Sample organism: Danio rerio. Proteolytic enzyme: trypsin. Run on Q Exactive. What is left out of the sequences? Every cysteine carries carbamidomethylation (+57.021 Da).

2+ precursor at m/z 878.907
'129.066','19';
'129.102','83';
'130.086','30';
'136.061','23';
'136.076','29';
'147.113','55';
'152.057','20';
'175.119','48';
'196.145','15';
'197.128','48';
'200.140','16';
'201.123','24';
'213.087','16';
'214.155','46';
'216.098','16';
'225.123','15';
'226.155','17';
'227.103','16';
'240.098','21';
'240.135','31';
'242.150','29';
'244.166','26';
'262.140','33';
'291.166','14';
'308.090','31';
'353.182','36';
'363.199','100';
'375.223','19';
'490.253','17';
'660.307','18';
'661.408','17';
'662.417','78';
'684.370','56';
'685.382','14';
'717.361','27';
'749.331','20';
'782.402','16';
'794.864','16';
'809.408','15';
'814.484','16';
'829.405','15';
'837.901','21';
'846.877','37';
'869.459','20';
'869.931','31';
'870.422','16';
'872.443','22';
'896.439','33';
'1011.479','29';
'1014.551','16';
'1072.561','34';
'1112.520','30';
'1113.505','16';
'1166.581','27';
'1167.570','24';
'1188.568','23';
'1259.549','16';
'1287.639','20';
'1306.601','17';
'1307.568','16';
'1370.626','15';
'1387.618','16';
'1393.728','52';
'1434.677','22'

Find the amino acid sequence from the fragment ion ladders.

The precursor's neutral mass is 1755.799 Da, given m/z 878.907 and charge 2+.

y series, read from the C-terminus, beginning at water plus a proton (19.018):
y1 147.113: +128.095 = K
y2 262.140: +115.027 = D
y3 375.223: +113.083 = L/I
y4 490.253: +115.030 = D
y(n) 809.408: +319.155 = a gap that fits R + Y (order open)
y(n) 896.439: +87.031 = S
y(n) 1011.479: +115.040 = D
y(n) 1112.520: +101.041 = T
y(n) 1259.549: +147.029 = M(+15.99)
y(n) 1387.618: +128.069 = Q
Step from the final y ion to the whole peptide (MH+): 369.19 = residues not identified by this step

Partial sequence: <gap 369.19>QM[+15.9949]TDS<gap 319.155>DLDK. Read L as L or I.

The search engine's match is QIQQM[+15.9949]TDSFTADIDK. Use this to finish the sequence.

QIQ weighs 369.201, for the gap of 369.19.
FTA weighs 319.153, for the gap of 319.155.
Calculated mass 1755.799 Da; observed 1755.799 Da.

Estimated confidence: 0.99
Labelled peaks: y1-H2O (129.102); y1-NH3 (130.086); y1 (147.113); a2 (214.155); b2-NH3 (225.123); b2 (242.150); y2 (262.140); b3-NH3 (353.182); y3 (375.223); y4 (490.253); y13-H2O 2+ (749.331); y7 (809.408); y8 (896.439); y9 (1011.479); y10 (1112.520); y11 (1259.549); y12 (1387.618)
Probable second peptide in the scan: IGRIEDVTPIPSDSTR (2+, m/z 878.47): y1 (175.119); y3 (363.199); b6 (684.370); y10 (1072.561); b13 (1393.728)